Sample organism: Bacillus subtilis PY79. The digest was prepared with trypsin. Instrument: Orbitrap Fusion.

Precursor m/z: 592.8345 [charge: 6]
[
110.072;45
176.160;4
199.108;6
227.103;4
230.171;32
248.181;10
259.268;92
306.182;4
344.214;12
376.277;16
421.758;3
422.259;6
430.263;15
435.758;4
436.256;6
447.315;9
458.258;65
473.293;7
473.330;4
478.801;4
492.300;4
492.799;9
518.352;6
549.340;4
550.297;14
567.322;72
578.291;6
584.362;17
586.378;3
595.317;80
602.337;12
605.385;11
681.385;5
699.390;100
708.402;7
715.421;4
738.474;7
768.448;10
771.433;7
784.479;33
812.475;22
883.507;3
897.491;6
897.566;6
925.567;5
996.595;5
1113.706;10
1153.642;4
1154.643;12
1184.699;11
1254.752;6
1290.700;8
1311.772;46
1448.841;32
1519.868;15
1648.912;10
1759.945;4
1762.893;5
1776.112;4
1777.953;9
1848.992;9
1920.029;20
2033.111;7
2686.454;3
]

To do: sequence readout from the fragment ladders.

Precursor (6+) at m/z 592.8345: neutral mass 3550.963 Da.

Start at 19.018 (water plus a proton) and follow the y series from the C-terminus:
y1 376.277: +357.259 = K(+229.16)
y2 447.315: +71.038 = A
y3 518.352: +71.037 = A
y4 605.385: +87.033 = S
y5 768.448: +163.063 = Y
y6 897.491: +129.043 = E
y7 1254.752: +357.261 = K(+229.16)
y8 1311.772: +57.020 = G
y9 1448.841: +137.069 = H
y11 1648.912: +200.071 = possibly A + E (order not shown)
y12 1777.953: +129.041 = E
y13 1848.992: +71.039 = A
y14 1920.029: +71.037 = A
Between the last y ion and the whole peptide (MH+): 1631.94 = an open gap

b ions: N-terminus first, starting mass one proton (1.007):
b1 344.214: +343.207 = N with the terminal +229.16
b2 458.258: +114.044 = N
b3 595.317: +137.059 = H
b4 708.402: +113.085 = L/I
b ion 1519.868: +811.466 = an open gap
b ion 2033.111: +513.243 = an open gap

b 1519.868 plus y 1920.029 differs from the neutral mass plus two protons by 113.08 = L/I
b 2033.111 plus y 1648.912 differs from the neutral mass plus two protons by 129.05 = E
b 2033.111 plus y 1448.841 differs from the neutral mass plus two protons by 71.03 = A

So far the sequence reads [TMT6plex]-NNHL(811.466 Da)LAAEEAHGK[TMT6plex]EYSAAK[TMT6plex], with masses in place of the unread parts. Leu and Ile weigh the same, so both are written L.

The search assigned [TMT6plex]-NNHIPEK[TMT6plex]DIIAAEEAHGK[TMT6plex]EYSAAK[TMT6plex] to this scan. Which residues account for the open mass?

811.466 Da is PEK[TMT6plex]DI, whose residues add up to 811.464.
Whole peptide: calculated 3550.956 Da, measured 3550.963.

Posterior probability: 99%
Peak assignments: 376.277: y1 +K[TMT6plex], 447.315: y2 +A, 518.352: y3 +A, 605.385: y4 +S, 768.448: y5 +Y, 897.491: y6 +E, 1254.752: y7 +K[TMT6plex], 1311.772: y8 +G, 1448.841: y9 +H, 1648.912: y11 +EA, 1777.953: y12 +E, 1848.992: y13 +A, 1920.029: y14 +A, 344.214: b1 +[TMT6plex]-N, 458.258: b2 +N, 595.317: b3 +H, 708.402: b4 +I, 1519.868: b9, 2033.111: b14, 1759.945: y12-H2O, 578.291: b3-NH3, 430.263: a2, 567.322: a3, 199.108: int. PE-CO, 227.103: int. PE, 473.293: int. K[TMT6plex]D, 584.362: int. PEK[TMT6plex], 586.378: int. K[TMT6plex]DI, 602.337: int. EK[TMT6plex]D, 699.390: int. PEK[TMT6plex]D, 715.421: int. EK[TMT6plex]DI, 812.475: int. PEK[TMT6plex]DI, 110.072: immonium H, 230.171: whole tag